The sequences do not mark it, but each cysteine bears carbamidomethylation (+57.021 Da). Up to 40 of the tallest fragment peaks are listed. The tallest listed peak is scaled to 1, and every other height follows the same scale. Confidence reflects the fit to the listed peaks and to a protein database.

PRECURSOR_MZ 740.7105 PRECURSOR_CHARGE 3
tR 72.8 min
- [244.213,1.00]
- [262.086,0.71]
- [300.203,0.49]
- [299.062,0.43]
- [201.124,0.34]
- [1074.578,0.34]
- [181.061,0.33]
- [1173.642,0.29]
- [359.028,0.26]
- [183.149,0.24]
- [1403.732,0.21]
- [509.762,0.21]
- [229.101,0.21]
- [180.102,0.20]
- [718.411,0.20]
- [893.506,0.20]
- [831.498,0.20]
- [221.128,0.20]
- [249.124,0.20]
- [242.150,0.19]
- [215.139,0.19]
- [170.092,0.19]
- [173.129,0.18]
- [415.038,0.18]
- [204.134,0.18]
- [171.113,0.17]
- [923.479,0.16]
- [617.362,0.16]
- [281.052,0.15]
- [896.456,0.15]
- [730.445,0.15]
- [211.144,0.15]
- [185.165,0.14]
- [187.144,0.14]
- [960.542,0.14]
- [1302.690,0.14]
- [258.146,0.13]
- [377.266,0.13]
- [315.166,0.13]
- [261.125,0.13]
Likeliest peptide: NM(+15.99)INSLQTEVNELTNEVKK [high]
Mods: oxidation on M2; Calculated monoisotopic mass: 2219.1104 Da; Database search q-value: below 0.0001; Source protein: Uncharacterized protein (EHI_140150, C4M464); Location: 506-524; Observed mass: 2219.110 Da
Peak labels:
262.086,b2
315.166,internal-INS
617.362,y5
718.411,y6
831.498,y7
923.479,y16(2+)
960.542,y8
1074.578,y9
1173.642,y10
1302.690,y11
1403.732,y12

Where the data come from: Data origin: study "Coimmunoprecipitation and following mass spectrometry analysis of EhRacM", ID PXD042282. Source organism: Entamoeba histolytica HM-1:IMSS. Recorded for this sample: strain: HM-1:IMSS; material: trophozoites; genotype: HA-EhRacM overexpression; treatment: DSP crosslinking; medium: BIS medium; extract: anti-HA co-immunoprecipitation eluate. The proteins underwent trypsin digestion. Spectrometer: Orbitrap Fusion Lumos.